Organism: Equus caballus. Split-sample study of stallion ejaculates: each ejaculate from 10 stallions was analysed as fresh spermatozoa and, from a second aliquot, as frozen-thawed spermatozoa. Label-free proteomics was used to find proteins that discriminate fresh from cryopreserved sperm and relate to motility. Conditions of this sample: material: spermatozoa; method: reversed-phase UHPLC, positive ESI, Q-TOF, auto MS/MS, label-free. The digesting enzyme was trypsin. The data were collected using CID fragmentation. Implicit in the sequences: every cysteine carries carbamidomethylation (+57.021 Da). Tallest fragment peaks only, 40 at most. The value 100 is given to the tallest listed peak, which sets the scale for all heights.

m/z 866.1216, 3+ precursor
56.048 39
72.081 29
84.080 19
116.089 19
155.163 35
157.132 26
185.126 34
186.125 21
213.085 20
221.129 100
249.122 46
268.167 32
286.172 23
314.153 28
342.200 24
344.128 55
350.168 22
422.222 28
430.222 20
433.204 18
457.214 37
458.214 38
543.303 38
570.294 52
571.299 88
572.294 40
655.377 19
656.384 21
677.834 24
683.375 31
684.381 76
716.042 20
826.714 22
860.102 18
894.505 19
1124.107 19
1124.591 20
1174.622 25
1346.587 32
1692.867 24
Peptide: TFTTQETITNAETAKEWLLLSAK (0.60)
Neutral mass: 2595.343 Da
Ion assignments: immonium K-NH3 at 84.08, a2 at 221.13, b2 at 249.12, b3 at 350.17, b4-H2O at 433.20, precursor-H2O+++ at 860.10, y16++ at 894.51, y20++ at 1124.11, y21++ at 1174.62